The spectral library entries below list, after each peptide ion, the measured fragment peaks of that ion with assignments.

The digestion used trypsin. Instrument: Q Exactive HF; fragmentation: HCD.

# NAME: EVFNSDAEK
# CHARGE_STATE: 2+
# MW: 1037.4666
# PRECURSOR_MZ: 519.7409
ProductMz    abundance    Ion
======================================
826.368      3
810.364      21           y7
809.380      4
793.339      4            y7-NH3
748.367      9
731.387      7
663.293      19           y6
647.263      4
646.274      11           y6-NH3
578.263      3
549.252      17           y5
517.274      5
484.326      6
462.220      5            y4
347.193      11           y3
299.061      3
276.156      7            y2
262.118      7            int FN
258.145      6            y2-H2O
240.134      3
229.119      10           b2
227.047      3
223.108      4
217.100      4
216.079      3
211.108      7            b2-H2O
202.083      3            int NS
201.123      64           a2
187.144      5
183.113      39
175.119      12
156.102      4
147.113      19           y1
145.061      5
138.092      3
136.076      21
133.043      6
130.086      10           y1-NH3
129.102      43           y1-H2O
120.081      100          imm. F
Confidence: 99%

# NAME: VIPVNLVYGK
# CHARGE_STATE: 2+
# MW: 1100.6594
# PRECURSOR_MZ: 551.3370
ProductMz    abundance    Ion
======================================
889.514      20           y8
792.462      15           y7
693.393      27           y6
579.350      6            y5
523.324      10           b5
495.330      5            a5
475.319      4
466.267      13           y4
424.256      27           int IPVN
396.261      9
367.198      27           y3
362.240      4
327.203      14           int VNL
311.172      22           int PVN
271.141      5
240.098      4
228.134      11           int NL
216.134      7
213.160      19           b2
204.134      16           y2
201.123      6
200.139      10           int NL-CO
197.129      23           int PV
186.124      4            y2-H2O
185.165      100          a2
183.149      4
175.119      10
173.129      6
169.134      62           int PV-CO
159.091      12
157.133      4
157.097      5
147.113      22           y1
143.118      5
136.076      31           imm. Y
130.086      13           y1-NH3
129.102      60           y1-H2O
129.066      7
127.087      4
120.081      31
Confidence: 99%

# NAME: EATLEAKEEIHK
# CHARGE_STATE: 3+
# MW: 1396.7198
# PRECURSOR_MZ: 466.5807
ProductMz    abundance    Ion
======================================
983.518      5            y8
912.485      5
855.465      4
854.474      8            y7
837.411      4
819.400      3
783.437      5            y6
655.341      14           y5
637.332      6            y5-H2O
526.302      4            y4
397.259      4            y3
351.203      11
284.172      12           y2
284.124      6            b3-H2O
266.161      8            y2-H2O
251.150      4
243.134      9
240.098      3
238.118      3
216.138      3
215.139      20
201.123      6
201.087      6            b2
200.139      6
199.180      13
197.128      3
187.144      35
183.076      13           b2-H2O
175.119      12
173.092      19           a2
169.133      5
156.075      4
155.081      29
147.113      27           y1
143.118      4
136.076      40
130.086      17           y1-NH3
129.102      100          y1-H2O
129.066      5
120.081      6
Confidence: 99%